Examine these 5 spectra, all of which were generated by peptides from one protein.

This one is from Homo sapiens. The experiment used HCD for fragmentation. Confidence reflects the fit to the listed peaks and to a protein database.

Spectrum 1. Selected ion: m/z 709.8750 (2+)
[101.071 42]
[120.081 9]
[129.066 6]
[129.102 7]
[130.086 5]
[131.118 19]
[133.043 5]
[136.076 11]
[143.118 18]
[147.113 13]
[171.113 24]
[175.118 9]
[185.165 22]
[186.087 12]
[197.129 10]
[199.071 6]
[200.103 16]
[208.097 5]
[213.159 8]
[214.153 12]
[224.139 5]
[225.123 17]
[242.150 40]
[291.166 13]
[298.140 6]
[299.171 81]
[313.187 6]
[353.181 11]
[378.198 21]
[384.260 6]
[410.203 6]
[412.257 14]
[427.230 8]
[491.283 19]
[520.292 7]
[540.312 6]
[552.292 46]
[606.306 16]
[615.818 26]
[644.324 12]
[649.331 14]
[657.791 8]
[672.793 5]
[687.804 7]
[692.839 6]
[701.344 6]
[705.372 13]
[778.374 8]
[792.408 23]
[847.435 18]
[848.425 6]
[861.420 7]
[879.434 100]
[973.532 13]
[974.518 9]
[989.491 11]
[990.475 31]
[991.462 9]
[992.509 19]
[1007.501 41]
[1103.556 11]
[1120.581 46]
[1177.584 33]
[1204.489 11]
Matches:
- VAQLQSSVDLSGSK - 99%
Assigned peaks: y1 = 147.11 | y3 = 291.17 | y4 = 378.20 | y5 = 491.28 | y6 = 606.31 | y7 = 705.37 | y8 = 792.41 | y9 = 879.43 | y10 = 1007.50 | y11 = 1120.58 | b2 = 171.11 | b3 = 299.17 | b4 = 412.26 | b5 = 540.31 | y1-H2O = 129.10 | y1-NH3 = 130.09 | y9-H2O = 861.42 | y10-H2O = 989.49 | y10-NH3 = 990.48 | y11-NH3 = 1103.56 | y12-H2O(2+) = 615.82 | a2 = 143.12 | a4 = 384.26 | int AQ = 200.10 | int QL-CO = 214.15 | int QL = 242.15 | int AQL = 313.19 | imm. Q = 101.07

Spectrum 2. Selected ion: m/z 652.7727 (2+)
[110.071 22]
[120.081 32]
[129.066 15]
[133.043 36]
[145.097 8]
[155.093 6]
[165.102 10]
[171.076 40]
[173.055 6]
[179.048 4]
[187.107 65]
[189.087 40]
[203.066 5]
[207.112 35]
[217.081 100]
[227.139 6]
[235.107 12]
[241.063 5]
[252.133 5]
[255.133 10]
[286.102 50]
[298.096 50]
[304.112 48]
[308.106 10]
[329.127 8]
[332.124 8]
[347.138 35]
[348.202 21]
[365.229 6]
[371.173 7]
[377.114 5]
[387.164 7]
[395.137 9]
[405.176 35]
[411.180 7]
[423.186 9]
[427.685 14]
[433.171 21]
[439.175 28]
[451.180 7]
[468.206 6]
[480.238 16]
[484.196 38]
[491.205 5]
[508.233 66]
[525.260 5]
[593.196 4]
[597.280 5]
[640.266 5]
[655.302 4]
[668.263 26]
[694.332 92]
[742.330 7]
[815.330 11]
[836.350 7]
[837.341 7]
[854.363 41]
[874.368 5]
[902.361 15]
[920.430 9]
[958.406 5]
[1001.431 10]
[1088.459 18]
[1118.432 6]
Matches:
- TDSFC[+57.0215]PLHC[+57.0215]PA - 99%
Assigned peaks: y2 = 187.11 | y3 = 347.14 | y4 = 484.20 | y5 = 597.28 | y6 = 694.33 | y7 = 854.36 | y7(2+) = 427.69 | y8 = 1001.43 | y9 = 1088.46 | b2 = 217.08 | b3 = 304.11 | b4 = 451.18 | b8 = 958.41 | b9 = 1118.43 | y3-H2O = 329.13 | b3-H2O = 286.10 | b4-H2O = 433.17 | b5-H2O = 593.20 | a2 = 189.09 | a4 = 423.19 | int DS = 203.07 | int SF-CO = 207.11 | int SF = 235.11 | int HC[+57.0215] = 298.10 | int FC[+57.0215] = 308.11 | int PLH = 348.20 | int C[+57.0215]PL = 371.17 | int SFC[+57.0215] = 395.14 | int LHC[+57.0215] = 411.18 | int C[+57.0215]PLH = 508.23 | imm. H = 110.07 | imm. F = 120.08 | imm. C(cam) = 133.04

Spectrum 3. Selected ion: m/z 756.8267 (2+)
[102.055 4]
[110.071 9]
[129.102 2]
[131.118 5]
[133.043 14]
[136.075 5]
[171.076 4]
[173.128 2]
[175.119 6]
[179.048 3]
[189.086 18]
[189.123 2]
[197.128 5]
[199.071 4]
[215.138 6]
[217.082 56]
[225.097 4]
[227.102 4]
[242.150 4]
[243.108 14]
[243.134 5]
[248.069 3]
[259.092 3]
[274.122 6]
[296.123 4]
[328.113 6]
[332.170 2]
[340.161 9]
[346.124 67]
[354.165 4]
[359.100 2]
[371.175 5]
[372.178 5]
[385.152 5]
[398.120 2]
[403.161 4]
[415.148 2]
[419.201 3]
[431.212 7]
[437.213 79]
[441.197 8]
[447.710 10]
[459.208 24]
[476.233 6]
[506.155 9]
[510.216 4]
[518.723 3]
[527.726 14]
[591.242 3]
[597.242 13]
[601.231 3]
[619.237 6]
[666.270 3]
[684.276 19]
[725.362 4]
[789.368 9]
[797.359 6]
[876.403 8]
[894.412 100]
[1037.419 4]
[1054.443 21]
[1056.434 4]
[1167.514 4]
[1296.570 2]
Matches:
- SEELC[+57.0215]PLSC[+57.0215]PPHS - 99%
Assigned peaks: y2 = 243.11 | y3 = 340.16 | y4 = 437.21 | y5 = 597.24 | y6 = 684.28 | y7 = 797.36 | y8 = 894.41 | y8(2+) = 447.71 | y9 = 1054.44 | y9(2+) = 527.73 | y11 = 1296.57 | b2 = 217.08 | b3 = 346.12 | b4 = 459.21 | b5 = 619.24 | y2-H2O = 225.10 | y4-H2O = 419.20 | y6-H2O = 666.27 | y8-H2O = 876.40 | y9-H2O(2+) = 518.72 | b2-H2O = 199.07 | b3-H2O = 328.11 | b4-H2O = 441.20 | b5-H2O = 601.23 | a2 = 189.09 | a4 = 431.21 | a5 = 591.24 | int EL-CO = 215.14 | int EL = 243.13 | int SC[+57.0215] = 248.07 | int EE = 259.09 | int LC[+57.0215] = 274.12 | int PPH = 332.17 | int EEL-H2O = 354.17 | int LC[+57.0215]P = 371.18 | int EEL = 372.18 | int ELC[+57.0215]-H2O = 385.15 | int ELC[+57.0215] = 403.16 | imm. E = 102.06 | imm. H = 110.07 | imm. C(cam) = 133.04

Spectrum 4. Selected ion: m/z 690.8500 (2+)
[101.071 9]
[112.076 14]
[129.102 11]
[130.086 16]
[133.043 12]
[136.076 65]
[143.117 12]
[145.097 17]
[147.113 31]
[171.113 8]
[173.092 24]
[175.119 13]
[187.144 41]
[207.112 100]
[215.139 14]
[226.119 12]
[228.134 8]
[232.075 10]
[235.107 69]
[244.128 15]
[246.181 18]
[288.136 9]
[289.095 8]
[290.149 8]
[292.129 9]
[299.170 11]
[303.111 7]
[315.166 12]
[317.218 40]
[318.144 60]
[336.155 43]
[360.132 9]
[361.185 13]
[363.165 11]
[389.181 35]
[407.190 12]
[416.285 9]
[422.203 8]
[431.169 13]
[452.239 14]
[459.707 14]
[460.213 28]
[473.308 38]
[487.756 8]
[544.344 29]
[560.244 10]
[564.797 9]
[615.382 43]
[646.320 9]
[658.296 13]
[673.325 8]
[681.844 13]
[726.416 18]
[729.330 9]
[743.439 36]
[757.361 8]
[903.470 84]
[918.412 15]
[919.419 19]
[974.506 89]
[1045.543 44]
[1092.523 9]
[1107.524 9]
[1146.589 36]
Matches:
- AYTAAC[+57.0215]QAAGVAVK - 99%
Assigned peaks: y1 = 147.11 | y2 = 246.18 | y3 = 317.22 | y4 = 416.29 | y5 = 473.31 | y6 = 544.34 | y7 = 615.38 | y8 = 743.44 | y9 = 903.47 | y9(2+) = 452.24 | y10 = 974.51 | y10(2+) = 487.76 | y11 = 1045.54 | y12 = 1146.59 | b2 = 235.11 | b3 = 336.16 | b4 = 407.19 | y1-H2O = 129.10 | y1-NH3 = 130.09 | y8-NH3 = 726.42 | y12-H2O(2+) = 564.80 | y13-H2O(2+) = 646.32 | b3-H2O = 318.14 | b4-H2O = 389.18 | b5-H2O = 460.21 | a2 = 207.11 | prec-H2O(2+) = 681.84 | int VA-CO = 143.12 | int TA-CO = 145.10 | int VA = 171.11 | int TA = 173.09 | int TAA-H2O = 226.12 | int AGV = 228.13 | int AC[+57.0215] = 232.08 | int TAA = 244.13 | int C[+57.0215]Q = 289.10 | int AAGV = 299.17 | int AAC[+57.0215] = 303.11 | int AC[+57.0215]Q = 360.13 | int AAC[+57.0215]Q = 431.17 | imm. Q = 101.07 | imm. C(cam) = 133.04 | imm. Y = 136.08

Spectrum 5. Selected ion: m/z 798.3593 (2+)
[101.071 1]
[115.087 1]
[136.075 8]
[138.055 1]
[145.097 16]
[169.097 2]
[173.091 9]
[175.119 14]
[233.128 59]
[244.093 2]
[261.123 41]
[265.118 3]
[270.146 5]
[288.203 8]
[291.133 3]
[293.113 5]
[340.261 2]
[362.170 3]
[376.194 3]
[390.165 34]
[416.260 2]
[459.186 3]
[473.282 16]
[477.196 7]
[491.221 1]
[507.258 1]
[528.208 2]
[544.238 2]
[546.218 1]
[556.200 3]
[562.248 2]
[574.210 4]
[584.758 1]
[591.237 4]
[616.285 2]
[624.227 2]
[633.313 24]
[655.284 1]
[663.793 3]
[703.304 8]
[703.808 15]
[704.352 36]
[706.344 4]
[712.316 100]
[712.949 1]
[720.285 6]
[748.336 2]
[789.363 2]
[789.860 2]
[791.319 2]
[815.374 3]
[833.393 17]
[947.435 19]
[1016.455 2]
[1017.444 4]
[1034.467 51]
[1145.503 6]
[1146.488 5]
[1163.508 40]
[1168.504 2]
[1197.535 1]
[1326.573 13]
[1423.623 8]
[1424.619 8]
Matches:
- TAPYESNEAC[+57.0215]GQLR - 99%
Assigned peaks: y1 = 175.12 | y2 = 288.20 | y3 = 416.26 | y4 = 473.28 | y5 = 633.31 | y6 = 704.35 | y7 = 833.39 | y8 = 947.44 | y9 = 1034.47 | y10 = 1163.51 | y11 = 1326.57 | y11(2+) = 663.79 | y12 = 1423.62 | y12(2+) = 712.32 | b2 = 173.09 | b3 = 270.15 | b5 = 562.25 | y5-NH3 = 616.29 | y9-H2O = 1016.46 | y9-NH3 = 1017.44 | y10-H2O = 1145.50 | y10-NH3 = 1146.49 | y12-NH3(2+) = 703.81 | b5-H2O = 544.24 | a2 = 145.10 | int AP = 169.10 | int PY-CO = 233.13 | int NE = 244.09 | int PY = 261.12 | int YE-CO = 265.12 | int YE = 293.11 | int PYE = 390.17 | int PYES = 477.20 | int PYESN = 591.24 | int PYESNE = 720.29 | imm. Q = 101.07 | imm. Y = 136.08 | y12 isotope = 1424.62

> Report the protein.
IgGFc-binding protein (FCGBP, Q9Y6R7).